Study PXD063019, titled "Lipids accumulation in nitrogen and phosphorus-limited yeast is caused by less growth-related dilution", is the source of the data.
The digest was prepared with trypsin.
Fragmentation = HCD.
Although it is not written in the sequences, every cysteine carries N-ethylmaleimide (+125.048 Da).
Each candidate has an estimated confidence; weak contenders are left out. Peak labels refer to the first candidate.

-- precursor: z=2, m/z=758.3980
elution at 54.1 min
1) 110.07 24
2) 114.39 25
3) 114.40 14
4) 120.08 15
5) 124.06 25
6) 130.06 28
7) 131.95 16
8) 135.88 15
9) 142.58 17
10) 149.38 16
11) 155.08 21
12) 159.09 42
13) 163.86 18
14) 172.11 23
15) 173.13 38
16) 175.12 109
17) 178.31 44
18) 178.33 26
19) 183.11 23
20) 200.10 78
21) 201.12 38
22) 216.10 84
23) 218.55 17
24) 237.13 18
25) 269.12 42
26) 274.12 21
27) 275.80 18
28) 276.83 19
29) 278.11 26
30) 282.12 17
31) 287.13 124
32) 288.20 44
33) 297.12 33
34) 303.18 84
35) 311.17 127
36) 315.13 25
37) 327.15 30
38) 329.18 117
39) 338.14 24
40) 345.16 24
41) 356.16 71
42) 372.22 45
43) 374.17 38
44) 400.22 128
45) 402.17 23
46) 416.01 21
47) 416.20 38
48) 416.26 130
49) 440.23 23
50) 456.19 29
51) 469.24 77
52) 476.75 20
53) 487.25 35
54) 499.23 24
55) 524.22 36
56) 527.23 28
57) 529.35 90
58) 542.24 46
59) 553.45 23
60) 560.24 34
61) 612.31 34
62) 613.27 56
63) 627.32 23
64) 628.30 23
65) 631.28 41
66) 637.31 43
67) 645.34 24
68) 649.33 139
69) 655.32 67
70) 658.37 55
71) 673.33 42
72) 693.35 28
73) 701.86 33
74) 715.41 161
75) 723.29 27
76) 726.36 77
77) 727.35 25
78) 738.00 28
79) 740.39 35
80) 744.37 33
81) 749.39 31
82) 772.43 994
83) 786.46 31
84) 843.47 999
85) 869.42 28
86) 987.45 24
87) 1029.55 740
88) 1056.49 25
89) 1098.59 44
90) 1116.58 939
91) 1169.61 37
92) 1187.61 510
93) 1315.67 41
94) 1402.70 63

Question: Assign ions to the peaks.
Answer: 175.12 y1, 303.18 y2, 416.26 y3, 529.35 y4, 715.41 y6, 772.43 y7, 843.47 y8, 1029.55 y9, 1116.58 y10, 1187.61 y11, 1315.67 y12, 1402.70 y13, 701.86 y13(2+), 201.12 b2, 329.18 b3, 400.22 b4, 487.25 b5, 673.33 b6, 744.37 b7, 987.45 b10, 1169.61 y11-H2O, 649.33 y12-H2O(2+), 183.11 b2-H2O, 311.17 b3-H2O, 469.24 b5-H2O, 655.32 b6-H2O, 726.36 b7-H2O, 173.13 a2, 372.22 a4, 645.34 a6, 749.39 parent-H2O(2+), 172.11 int(QA-CO), 200.10 int(QA), 216.10 int(SQ), 269.12 int(SQA-H2O), 274.12 int(SW), 287.13 int(SQA), 315.13 int(AGGE), 327.15 int(ASW-H2O), 345.16 int(ASW), 374.17 int(SQAS), 159.09 Imm-W

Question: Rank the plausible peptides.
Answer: ISQASWAGGEIIQR
P(correct): 0.99

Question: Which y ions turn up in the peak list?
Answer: y1, y2, y3, y4, y6, y7, y8, y9, y10, y11, y12 and y13.

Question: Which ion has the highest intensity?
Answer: m/z 843.47 is labelled y8, which refers to the last 8 residues (AGGEIIQR), charge 1+.

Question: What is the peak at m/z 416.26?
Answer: The peak at m/z 416.26 comes from y3, that is, the last 3 residues (IQR), charge 1+.